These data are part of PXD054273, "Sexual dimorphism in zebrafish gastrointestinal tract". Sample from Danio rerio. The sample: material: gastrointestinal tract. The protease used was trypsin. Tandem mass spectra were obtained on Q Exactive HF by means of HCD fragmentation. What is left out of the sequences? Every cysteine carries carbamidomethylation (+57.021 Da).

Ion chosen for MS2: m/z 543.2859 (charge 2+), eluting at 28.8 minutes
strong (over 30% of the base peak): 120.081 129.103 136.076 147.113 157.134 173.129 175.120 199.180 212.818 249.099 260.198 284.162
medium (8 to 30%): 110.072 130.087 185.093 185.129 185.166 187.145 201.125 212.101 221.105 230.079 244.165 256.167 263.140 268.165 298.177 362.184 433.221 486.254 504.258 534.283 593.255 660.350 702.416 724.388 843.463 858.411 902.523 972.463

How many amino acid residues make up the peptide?
A total of 9 residues.

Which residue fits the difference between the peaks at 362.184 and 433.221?
The spacing comes out at 71.037. That corresponds to alanine (A), residue mass 71.037.

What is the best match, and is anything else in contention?
[Gln->pyro-Glu]-QHLATIYEK (fairly high)

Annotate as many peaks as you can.
129.103  y1-H2O+
136.076  imm Y
147.113  y1+
249.099  b2+
110.072  imm H
362.184  b3+
130.087  y1-NH3+
724.388  y6+
221.105  a2+
433.221  b4+
534.283  p-H2O++